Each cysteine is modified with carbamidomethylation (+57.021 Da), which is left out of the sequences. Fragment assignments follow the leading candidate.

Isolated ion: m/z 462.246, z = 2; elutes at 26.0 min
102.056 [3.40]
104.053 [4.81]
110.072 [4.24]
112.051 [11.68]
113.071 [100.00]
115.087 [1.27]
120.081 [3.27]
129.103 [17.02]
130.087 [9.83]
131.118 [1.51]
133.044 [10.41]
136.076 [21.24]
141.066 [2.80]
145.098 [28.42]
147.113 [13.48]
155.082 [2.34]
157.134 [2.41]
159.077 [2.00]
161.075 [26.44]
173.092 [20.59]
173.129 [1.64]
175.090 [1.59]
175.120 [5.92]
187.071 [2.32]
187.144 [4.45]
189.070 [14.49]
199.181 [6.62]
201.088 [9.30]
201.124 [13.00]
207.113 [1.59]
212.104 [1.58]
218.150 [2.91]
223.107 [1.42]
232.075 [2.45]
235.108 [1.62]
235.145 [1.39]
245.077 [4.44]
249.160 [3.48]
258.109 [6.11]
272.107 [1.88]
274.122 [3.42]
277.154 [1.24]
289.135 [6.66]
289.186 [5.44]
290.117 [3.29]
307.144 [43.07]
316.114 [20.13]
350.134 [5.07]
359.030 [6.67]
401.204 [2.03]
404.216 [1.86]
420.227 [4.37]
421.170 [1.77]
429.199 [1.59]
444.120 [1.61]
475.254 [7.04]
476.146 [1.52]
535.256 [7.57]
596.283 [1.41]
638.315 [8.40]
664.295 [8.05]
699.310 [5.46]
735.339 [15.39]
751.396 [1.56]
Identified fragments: 147.113 is y1 | 218.150 is y2 | 289.186 is y3 | 404.216 is y4 | 475.254 is y5 | 638.315 is y6 | 751.396 is y7 | 173.092 is b2 | 129.103 is y1-H2O | 130.087 is y1-NH3 | 201.124 is y2-NH3 | 155.082 is b2-H2O | 145.098 is a2 | 258.109 is internal ADA | 350.134 is internal YAD | 421.170 is internal YADA | 136.076 is immonium Y
Top candidate: TALYADAAK, probability 0.99
Mods: none
Elemental formula: C41H66N10O14
Likely co-fragmented peptide: GMAEDICK (2+), giving 189.070 is b2 | 307.144 is y2 | 420.227 is y3 | 535.256 is y4 | 664.295 is y5 | 735.339 is y6

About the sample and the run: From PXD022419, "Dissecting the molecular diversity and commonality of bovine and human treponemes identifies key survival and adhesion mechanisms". Experimental condition: material: cell pellet. Digested with trypsin. Mass spectrometer: Q Exactive.